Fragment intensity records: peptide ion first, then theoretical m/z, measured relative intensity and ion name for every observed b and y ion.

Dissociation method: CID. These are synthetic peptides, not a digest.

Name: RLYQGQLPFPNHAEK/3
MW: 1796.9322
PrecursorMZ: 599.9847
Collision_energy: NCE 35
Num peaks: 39
174.100 1 y3(2+)
217.132 83 b3(2+)
242.629 22 y4(2+)
270.192 18 b2
276.155 15 y2
281.161 22 b4(2+)
309.672 51 b5(2+)
347.193 22 y3
348.177 70 y6(2+)
373.701 136 b6(2+)
421.711 69 y7(2+)
430.243 246 b7(2+)
433.256 68 b3
470.238 582 y8(2+)
478.769 94 b8(2+)
484.251 20 y4
526.780 137 y9(2+)
552.303 40 b9(2+)
561.314 161 b4
590.809 104 y10(2+)
618.336 51 b5
619.320 30 y11(2+)
657.851 5 b11(2+)
683.349 9 y12(2+)
695.347 586 y6
726.381 51 b12(2+)
746.394 711 b6
761.899 55 b13(2+)
821.423 8 y14(2+)
826.421 134 b14(2+)
842.416 117 y7
859.478 676 b7
939.468 999 y8
956.531 5 b8
1052.552 38 y9
1103.600 38 b9
1180.611 1 y10
1237.632 1 y11
1314.695 1 b11

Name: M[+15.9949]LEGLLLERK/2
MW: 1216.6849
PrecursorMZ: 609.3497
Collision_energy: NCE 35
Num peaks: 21
261.127 238 b2
303.214 343 y2
329.716 13 y5(2+)
386.258 10 y6(2+)
390.169 332 b3
414.769 87 y7(2+)
432.257 256 y3
447.191 89 b4
479.290 227 y8(2+)
536.297 155 b9(2+)
545.341 528 y4
560.275 180 b5
658.425 600 y5
673.359 118 b6
771.509 196 y6
786.443 87 b7
828.530 999 y7
915.486 152 b8
957.573 552 y8
1070.657 75 y9
1071.587 171 b9

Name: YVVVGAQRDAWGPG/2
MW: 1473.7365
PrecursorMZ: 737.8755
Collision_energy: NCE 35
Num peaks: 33
230.114 175 y3
263.139 84 b2
362.207 131 b3
379.683 1 y7(2+)
416.193 189 y4
437.251 1 b8(2+)
443.712 1 y8(2+)
461.276 67 b4
479.230 3 y9(2+)
487.230 28 y5
507.741 13 y10(2+)
518.297 28 b5
530.283 11 b10(2+)
557.275 104 y11(2+)
589.334 68 b6
602.257 79 y6
606.810 199 y12(2+)
623.322 91 b11(2+)
651.833 204 b12(2+)
656.344 7 y13(2+)
700.359 117 b13(2+)
717.393 64 b7
758.358 139 y7
873.494 92 b8
886.417 132 y8
957.454 99 y9
988.521 66 b9
1014.475 425 y10
1059.558 521 b10
1113.544 178 y11
1212.612 52 y12
1245.637 999 b11
1302.659 498 b12

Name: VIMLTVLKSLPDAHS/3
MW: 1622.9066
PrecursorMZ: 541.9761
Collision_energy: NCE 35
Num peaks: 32
213.160 79 b2
215.090 6 y4(2+)
243.109 13 y2
263.616 38 y5(2+)
314.146 36 y3
320.158 5 y6(2+)
344.200 15 b3
429.173 96 y4
449.793 45 b8(2+)
457.284 41 b4
484.264 130 y9(2+)
493.309 59 b9(2+)
526.226 326 y5
549.851 46 b10(2+)
558.332 12 b5
584.322 70 y11(2+)
598.378 4 b11(2+)
639.310 21 y6
640.864 109 y12(2+)
657.400 18 b6
691.410 9 b13(2+)
706.384 999 y13(2+)
726.342 56 y7
759.939 84 b14(2+)
762.926 50 y14(2+)
770.484 20 b7
854.437 12 y8
898.579 6 b8
967.521 43 y9
985.611 47 b9
1098.696 22 b10
1167.637 1 y11

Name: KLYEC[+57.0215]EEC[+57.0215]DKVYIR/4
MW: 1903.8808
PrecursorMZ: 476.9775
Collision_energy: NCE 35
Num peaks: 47
144.605 1 y2(2+)
175.119 56 y1
203.128 2 b3(2+)
226.137 66 y3(2+)
242.186 81 b2
265.157 18 y6(3+)
267.650 38 b4(2+)
275.671 16 y4(2+)
288.203 97 y2
318.501 33 y7(3+)
339.719 44 y5(2+)
347.665 212 b5(2+)
361.515 76 y8(3+)
397.232 63 y6(2+)
404.529 40 y9(3+)
405.250 215 b3
412.186 201 b6(2+)
451.266 336 y3
452.525 354 b10(3+)
457.873 396 y10(3+)
476.708 1 b7(2+)
485.548 79 b11(3+)
500.887 125 y11(3+)
534.292 284 b4
539.902 39 b12(3+)
541.769 999 y8(2+)
550.335 109 y4
555.241 152 y12(3+)
556.723 60 b8(2+)
577.597 16 b13(3+)
606.290 889 y9(2+)
614.236 25 b9(2+)
678.284 377 b10(2+)
678.430 377 y5
686.305 183 y10(2+)
694.323 82 b5
727.818 90 b11(2+)
750.827 6 y11(2+)
793.457 6 y6
809.350 7 b12(2+)
823.365 41 b6
832.358 1 y12(2+)
952.408 4 b7
953.487 3 y7
1082.530 1 y8
1112.439 2 b8
1227.466 2 b9

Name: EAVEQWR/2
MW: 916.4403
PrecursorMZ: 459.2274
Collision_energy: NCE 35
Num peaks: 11
201.087 73 b2
309.653 102 y4(2+)
361.198 972 y2
394.706 11 y6(2+)
429.198 29 b4
489.257 999 y3
557.257 26 b5
618.299 924 y4
717.368 178 y5
743.336 17 b6
788.405 9 y6

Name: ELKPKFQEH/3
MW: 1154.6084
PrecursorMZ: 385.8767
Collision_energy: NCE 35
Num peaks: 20
143.063 25 y2(2+)
156.077 436 y1
186.118 3 b3(2+)
207.093 2 y3(2+)
234.644 17 b4(2+)
243.134 29 b2
280.627 981 y4(2+)
285.119 88 y2
344.674 91 y5(2+)
371.229 449 b3
372.226 140 b6(2+)
393.201 999 y6(2+)
413.178 130 y3
436.255 59 b7(2+)
457.248 313 y7(2+)
468.282 95 b4
500.777 372 b8(2+)
560.246 235 y4
596.377 59 b5
688.341 8 y5

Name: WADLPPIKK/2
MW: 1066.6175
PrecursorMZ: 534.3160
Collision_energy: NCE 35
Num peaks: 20
243.176 7 y4(2+)
258.124 200 b2
275.208 86 y2
291.702 14 y5(2+)
348.244 26 y6(2+)
373.151 425 b3
388.292 10 y3
405.758 47 y7(2+)
441.276 86 y8(2+)
461.263 29 b8(2+)
485.345 158 y4
486.235 268 b4
582.397 999 y5
583.287 323 b5
680.340 12 b6
695.481 443 y6
793.424 199 b7
810.508 839 y7
881.545 159 y8
921.519 91 b8

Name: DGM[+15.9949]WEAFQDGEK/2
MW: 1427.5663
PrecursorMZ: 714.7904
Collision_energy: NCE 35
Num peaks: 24
276.155 15 y2
320.091 223 b3
333.177 123 y3
362.169 1 y6(2+)
397.688 4 y7(2+)
448.204 255 y4
462.209 4 y8(2+)
506.170 109 b4
555.249 25 y9(2+)
576.262 356 y5
628.766 229 y10(2+)
635.213 387 b5
657.277 40 y11(2+)
706.250 295 b6
723.331 560 y6
794.368 999 y7
853.319 234 b7
923.411 600 y8
981.377 123 b8
1096.404 73 b9
1109.490 535 y9
1153.426 18 b10
1256.525 2 y10
1282.468 100 b11

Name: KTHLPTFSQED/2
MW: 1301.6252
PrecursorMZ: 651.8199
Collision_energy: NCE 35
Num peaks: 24
230.150 19 b2
263.087 27 y2
289.176 2 b5(2+)
367.209 59 b3
391.146 17 y3
413.235 12 b7(2+)
456.751 14 b8(2+)
478.178 70 y4
480.293 656 b4
520.780 119 b9(2+)
537.249 3 y9(2+)
585.301 833 b10(2+)
587.772 6 y10(2+)
625.246 73 y5
678.393 41 b6
726.294 18 y6
823.347 999 y7
825.462 222 b7
912.494 80 b8
936.431 148 y8
1040.552 143 b9
1073.490 55 y9
1169.595 2 b10
1174.537 28 y10

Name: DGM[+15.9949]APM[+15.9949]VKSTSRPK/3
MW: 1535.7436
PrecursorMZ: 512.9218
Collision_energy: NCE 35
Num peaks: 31
147.113 1 y1
173.056 12 b2
244.153 10 y4(2+)
244.166 10 y2
320.091 124 b3
338.193 12 y6(2+)
391.128 44 b4
400.267 10 y3
402.240 38 y7(2+)
431.694 8 b8(2+)
451.775 17 y8(2+)
475.210 264 b9(2+)
487.299 74 y4
525.292 20 y9(2+)
525.733 20 b10(2+)
573.819 824 y10(2+)
588.346 18 y5
609.337 999 y11(2+)
635.216 5 b6
647.300 29 b12(2+)
675.378 56 y6
682.855 77 y12(2+)
695.826 16 b13(2+)
711.366 10 y13(2+)
734.285 17 b7
803.473 3 y7
862.380 3 b8
902.542 1 y8
949.412 1 b9
1049.577 1 y9
1050.459 1 b10

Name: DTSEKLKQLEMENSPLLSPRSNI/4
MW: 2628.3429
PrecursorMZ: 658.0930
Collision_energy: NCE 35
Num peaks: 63
217.082 6 b2
245.143 6 y4(2+)
246.145 5 y2
268.148 1 b7(3+)
281.129 1 b5(2+)
293.669 33 y5(2+)
304.114 1 b3
333.177 4 y3
337.185 56 y6(2+)
337.671 56 b6(2+)
348.529 1 b9(3+)
391.543 2 b10(3+)
393.727 51 y7(2+)
433.157 13 b4
435.224 5 b11(3+)
450.269 3 y8(2+)
465.748 5 b8(2+)
478.238 7 b12(3+)
489.278 6 y4
498.795 71 y9(2+)
516.252 7 b13(3+)
522.290 8 b9(2+)
542.311 31 y10(2+)
545.263 77 b14(3+)
561.251 16 b5
577.614 78 b15(3+)
586.331 442 y5
599.333 41 y11(2+)
652.332 1 b11(2+)
673.363 462 y6
674.336 166 b6
690.373 9 y18(3+)
714.365 12 b19(3+)
716.853 27 b12(2+)
729.375 9 y13(2+)
766.398 26 b20(3+)
773.875 36 b13(2+)
786.447 195 y7
793.896 15 y14(2+)
795.409 36 b21(3+)
802.430 21 b7
817.391 388 b14(2+)
850.438 4 y15(2+)
865.917 38 b15(2+)
899.531 24 y8
914.467 72 y16(2+)
922.459 999 b16(2+)
930.489 46 b8
979.001 214 b17(2+)
996.584 8 y9
1022.517 46 b18(2+)
1043.573 3 b9
1083.616 2 y10
1172.616 2 b10
1192.610 1 b21(2+)
1197.659 1 y11
1207.141 1 y21(2+)
1249.631 1 b22(2+)
1303.656 1 b11
1432.699 1 b12
1546.742 1 b13
1633.774 1 b14
1699.868 1 y15

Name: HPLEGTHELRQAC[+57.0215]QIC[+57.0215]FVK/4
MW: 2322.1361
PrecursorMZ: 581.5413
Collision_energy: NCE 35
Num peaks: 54
197.128 34 y3(2+)
235.119 180 b2
246.181 45 y2
258.129 12 b7(3+)
277.144 37 y4(2+)
318.161 22 b6(2+)
333.686 39 y5(2+)
348.203 20 b3
386.690 212 b7(2+)
390.872 12 b10(3+)
393.250 52 y3
433.558 87 b11(3+)
451.212 255 b8(2+)
477.246 211 b4
510.581 272 b13(3+)
513.249 76 y8(2+)
553.267 515 b14(3+)
553.280 515 y4
563.617 614 y13(3+)
577.278 42 y9(2+)
590.962 99 b15(3+)
597.299 54 y14(3+)
616.307 545 y15(3+)
635.315 225 b6
644.305 134 b16(3+)
649.834 22 b11(2+)
655.329 153 y10(2+)
659.321 27 y16(3+)
666.364 167 y5
685.352 116 b12(2+)
693.328 96 b17(3+)
697.015 566 y17(3+)
711.871 756 y11(2+)
726.351 63 b18(3+)
765.368 185 b13(2+)
772.374 106 b7
776.392 999 y12(2+)
794.423 190 y6
829.397 157 b14(2+)
844.922 44 y13(2+)
885.939 129 b15(2+)
895.445 19 y14(2+)
901.416 25 b8
923.956 154 y15(2+)
954.454 46 y7
965.954 92 b16(2+)
988.477 370 y16(2+)
1014.500 14 b9
1025.491 10 y8
1039.488 55 b17(2+)
1045.020 22 y17(2+)
1093.546 3 y18(2+)
1309.650 15 y10
1551.777 2 y12